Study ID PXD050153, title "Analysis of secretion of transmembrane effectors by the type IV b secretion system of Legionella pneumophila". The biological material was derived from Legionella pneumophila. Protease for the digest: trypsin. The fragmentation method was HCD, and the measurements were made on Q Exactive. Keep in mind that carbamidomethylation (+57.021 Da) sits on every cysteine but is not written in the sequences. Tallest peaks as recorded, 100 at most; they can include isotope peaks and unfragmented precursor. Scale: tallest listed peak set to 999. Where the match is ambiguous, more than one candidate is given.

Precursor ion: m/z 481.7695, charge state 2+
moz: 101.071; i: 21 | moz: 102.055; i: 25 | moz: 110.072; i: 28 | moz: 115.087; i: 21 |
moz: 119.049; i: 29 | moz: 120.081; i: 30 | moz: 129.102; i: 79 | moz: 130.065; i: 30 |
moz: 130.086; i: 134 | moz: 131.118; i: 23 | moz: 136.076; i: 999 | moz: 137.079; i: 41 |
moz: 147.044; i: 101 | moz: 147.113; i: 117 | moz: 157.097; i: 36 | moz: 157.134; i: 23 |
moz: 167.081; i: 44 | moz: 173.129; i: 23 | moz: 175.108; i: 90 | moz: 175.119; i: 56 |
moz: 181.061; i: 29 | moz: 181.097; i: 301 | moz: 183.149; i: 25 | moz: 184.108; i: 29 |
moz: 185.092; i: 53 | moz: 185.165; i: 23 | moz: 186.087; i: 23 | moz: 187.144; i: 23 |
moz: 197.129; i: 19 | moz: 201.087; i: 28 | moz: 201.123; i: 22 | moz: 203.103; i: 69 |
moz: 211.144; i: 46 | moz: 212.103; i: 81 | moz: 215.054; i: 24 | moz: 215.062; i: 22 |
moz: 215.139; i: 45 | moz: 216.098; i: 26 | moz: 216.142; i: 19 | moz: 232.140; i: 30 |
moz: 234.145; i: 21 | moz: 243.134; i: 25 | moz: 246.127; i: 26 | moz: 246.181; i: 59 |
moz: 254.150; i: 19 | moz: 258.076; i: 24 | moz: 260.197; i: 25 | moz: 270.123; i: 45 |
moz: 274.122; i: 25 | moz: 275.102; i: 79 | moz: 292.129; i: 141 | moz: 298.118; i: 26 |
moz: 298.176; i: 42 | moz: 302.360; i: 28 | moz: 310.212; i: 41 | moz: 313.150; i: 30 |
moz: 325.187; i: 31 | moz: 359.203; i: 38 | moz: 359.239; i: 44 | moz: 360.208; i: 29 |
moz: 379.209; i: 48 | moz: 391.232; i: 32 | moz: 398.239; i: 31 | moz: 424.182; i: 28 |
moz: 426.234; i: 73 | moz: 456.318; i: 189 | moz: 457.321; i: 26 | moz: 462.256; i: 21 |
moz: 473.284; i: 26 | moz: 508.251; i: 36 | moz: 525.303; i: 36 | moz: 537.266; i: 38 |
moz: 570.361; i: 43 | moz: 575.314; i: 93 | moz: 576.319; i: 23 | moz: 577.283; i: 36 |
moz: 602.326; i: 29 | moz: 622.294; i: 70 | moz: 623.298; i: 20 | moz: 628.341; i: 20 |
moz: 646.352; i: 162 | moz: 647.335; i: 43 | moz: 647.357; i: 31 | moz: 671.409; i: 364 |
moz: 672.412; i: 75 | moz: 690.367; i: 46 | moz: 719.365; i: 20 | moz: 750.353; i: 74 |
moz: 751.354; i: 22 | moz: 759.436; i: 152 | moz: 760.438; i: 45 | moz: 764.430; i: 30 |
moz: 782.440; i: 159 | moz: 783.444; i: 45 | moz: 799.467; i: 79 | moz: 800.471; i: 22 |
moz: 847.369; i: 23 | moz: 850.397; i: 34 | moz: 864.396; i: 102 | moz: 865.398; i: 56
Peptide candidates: {"YQTNPLVK": "99%"}
Mods: none
Formula: C44H71N11O13
Error: +1.2 ppm
Matched intensity: 50%
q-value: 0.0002
From protein: Dot/Icm T4SS effector RavS (ravS, A0A4T1ZJS3)
Observed mass: 961.524 Da
Cleavage: one end was not made by the enzyme
Stretches of unproven order: P5-L6
Fragment annotation: y(1)+ = 147.113 | y(2)+ = 246.181 | y(4)+ = 456.318 | y(5)+ = 570.361 | y(6)+ = 671.409 | y(7)+ = 799.467 | b(2)+ = 292.129 | y(1)-H2O+ = 129.102 | y(1)-NH3+ = 130.086 | y(7)-NH3+ = 782.440 | y(7)-H2O++ = 391.232 | b(2)-H2O+ = 274.122 | b(2)-NH3+ = 275.102 | int(PL-CO) = 183.149 | int(NP-CO) = 184.108 | int(PL) = 211.144 | int(NP) = 212.103 | int(TN) = 216.098 | int(PLV) = 310.212 | int(TNP) = 313.150 | int(NPL) = 325.187 | int(TNPL) = 426.234 | immonium Q = 101.071 | immonium Y = 136.076 | immonium Y M+1 = 137.079 | y(4)+ M+1 = 457.321 | y(6)+ M+1 = 672.412 | y(7)-NH3+ M+1 = 783.444 | y(7)+ M+1 = 800.471